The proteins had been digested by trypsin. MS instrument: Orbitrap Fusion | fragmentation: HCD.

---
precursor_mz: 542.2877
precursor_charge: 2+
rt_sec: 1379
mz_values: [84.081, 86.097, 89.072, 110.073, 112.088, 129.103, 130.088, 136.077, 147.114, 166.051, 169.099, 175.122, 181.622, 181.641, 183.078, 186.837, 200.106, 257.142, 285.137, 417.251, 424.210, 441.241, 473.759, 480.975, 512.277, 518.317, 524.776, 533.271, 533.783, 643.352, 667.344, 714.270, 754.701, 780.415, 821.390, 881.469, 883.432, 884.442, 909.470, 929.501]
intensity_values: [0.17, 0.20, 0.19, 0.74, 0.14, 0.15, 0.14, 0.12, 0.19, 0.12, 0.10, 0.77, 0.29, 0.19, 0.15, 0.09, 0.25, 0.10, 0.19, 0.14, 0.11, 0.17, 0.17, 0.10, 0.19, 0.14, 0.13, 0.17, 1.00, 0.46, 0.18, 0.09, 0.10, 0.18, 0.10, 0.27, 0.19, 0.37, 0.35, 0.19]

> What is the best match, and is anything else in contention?
HFRPELER 95%

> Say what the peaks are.
175.122: y1
417.251: y3
643.352: y5
473.759: y7^2
285.137: b2
441.241: b3
667.344: b5
780.415: b6
909.470: b7
929.501: y7-NH3
424.210: b3-NH3
257.142: a2
881.469: a7
533.783: prec-NH3^2
86.097: immonium L/I
110.073: immonium H
112.088: immonium R-NH3

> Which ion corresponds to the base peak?
The peak at m/z 533.783 is prec-NH3^2: the whole peptide after loss of ammonia.

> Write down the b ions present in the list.
b2, b3, b5, b6 and b7.